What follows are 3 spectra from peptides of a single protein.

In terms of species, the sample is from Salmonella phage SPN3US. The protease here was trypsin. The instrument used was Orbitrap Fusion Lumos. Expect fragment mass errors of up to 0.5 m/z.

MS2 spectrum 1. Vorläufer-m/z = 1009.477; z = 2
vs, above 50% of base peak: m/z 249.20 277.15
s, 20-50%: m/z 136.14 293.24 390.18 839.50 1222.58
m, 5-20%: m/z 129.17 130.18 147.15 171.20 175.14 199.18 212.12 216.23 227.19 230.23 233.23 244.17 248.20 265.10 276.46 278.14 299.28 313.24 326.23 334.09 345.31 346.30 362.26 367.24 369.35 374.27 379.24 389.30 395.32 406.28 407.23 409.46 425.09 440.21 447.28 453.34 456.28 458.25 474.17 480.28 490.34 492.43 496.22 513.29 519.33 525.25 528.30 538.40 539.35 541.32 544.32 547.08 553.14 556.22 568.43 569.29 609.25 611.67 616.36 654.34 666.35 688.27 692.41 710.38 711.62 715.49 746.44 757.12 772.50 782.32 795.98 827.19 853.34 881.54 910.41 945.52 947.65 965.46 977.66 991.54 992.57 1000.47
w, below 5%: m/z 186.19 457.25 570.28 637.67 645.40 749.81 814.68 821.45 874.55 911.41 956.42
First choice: YIIYENPNTAETETMTK (99%)
Fragment annotation:
  129.17 y1-H2O
  147.15 y1
  230.23 y2-H2O
  248.20 y2
  249.20 a2
  277.15 b2
  379.24 y3
  390.18 b3
  480.28 y4
  525.25 a4
  609.25 y5
  654.34 a5
  692.41 y6-H2O
  710.38 y6
  821.45 y7-H2O
  839.50 y7
  910.41 y8
  911.41 y8 isotope
  1000.47 precursor-H2O++
  1222.58 y11

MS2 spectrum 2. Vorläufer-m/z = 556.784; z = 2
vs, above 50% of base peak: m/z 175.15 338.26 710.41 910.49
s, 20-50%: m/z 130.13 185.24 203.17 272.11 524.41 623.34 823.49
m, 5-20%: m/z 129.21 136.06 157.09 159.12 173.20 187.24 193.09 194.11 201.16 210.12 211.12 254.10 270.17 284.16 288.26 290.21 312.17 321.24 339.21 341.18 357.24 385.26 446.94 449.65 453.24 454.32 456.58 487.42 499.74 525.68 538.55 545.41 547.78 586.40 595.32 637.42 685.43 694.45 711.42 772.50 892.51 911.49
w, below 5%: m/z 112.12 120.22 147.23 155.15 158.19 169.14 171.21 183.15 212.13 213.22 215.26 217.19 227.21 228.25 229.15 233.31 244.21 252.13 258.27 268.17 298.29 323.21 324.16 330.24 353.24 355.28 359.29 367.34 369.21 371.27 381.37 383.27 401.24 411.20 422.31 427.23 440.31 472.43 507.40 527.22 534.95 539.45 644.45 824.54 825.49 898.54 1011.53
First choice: TTSLSVADYR (99%)
Fragment annotation:
  136.06 immonium Y
  157.09 y1-H2O
  175.15 y1 or a2
  185.24 b2-H2O
  203.17 b2
  272.11 b3-H2O
  290.21 b3
  312.17 y5++
  321.24 y2-NH3
  338.26 y2
  385.26 b4-H2O
  446.94 y8-H2O++
  453.24 y3
  524.41 y4
  547.78 precursor-H2O++
  623.34 y5
  710.41 y6
  711.42 y6 isotope
  823.49 y7
  824.54 y7 isotope
  892.51 y8-H2O
  910.49 y8
  911.49 y8 isotope
  1011.53 y9

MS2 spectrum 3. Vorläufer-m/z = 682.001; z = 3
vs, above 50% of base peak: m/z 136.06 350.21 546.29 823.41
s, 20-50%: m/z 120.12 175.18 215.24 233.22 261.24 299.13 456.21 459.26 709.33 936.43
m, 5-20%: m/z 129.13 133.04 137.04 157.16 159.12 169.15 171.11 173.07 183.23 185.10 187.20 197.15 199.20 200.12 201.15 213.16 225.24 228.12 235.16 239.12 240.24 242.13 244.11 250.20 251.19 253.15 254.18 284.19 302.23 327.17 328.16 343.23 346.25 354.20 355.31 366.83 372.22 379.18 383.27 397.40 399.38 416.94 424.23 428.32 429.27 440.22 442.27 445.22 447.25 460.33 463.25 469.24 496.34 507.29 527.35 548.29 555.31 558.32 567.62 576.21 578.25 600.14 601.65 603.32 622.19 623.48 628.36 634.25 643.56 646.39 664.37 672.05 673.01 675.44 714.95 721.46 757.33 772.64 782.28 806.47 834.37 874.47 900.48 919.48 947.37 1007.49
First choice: YYATFLDYAINYSGLNR (99%)
Fragment annotation:
  120.12 immonium F
  136.06 immonium Y
  175.18 y1
  299.13 a2
  327.17 b2
  355.31 y6++
  442.27 y4-NH3
  459.26 y4
  460.33 y4 isotope
  469.24 y8++
  546.29 y5
  643.56 y11++
  646.39 b5
  709.33 y6
  823.41 y7
  874.47 b7
  936.43 y8
  1007.49 y9

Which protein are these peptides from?
Uncharacterized protein (SPN3US_0170, G5DER3).

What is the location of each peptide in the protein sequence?
YIIYENPNTAETETMTK (829-845), TTSLSVADYR (945-954), YYATFLDYAINYSGLNR (1158-1174).

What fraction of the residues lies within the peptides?
44 out of 1237 residues (4%).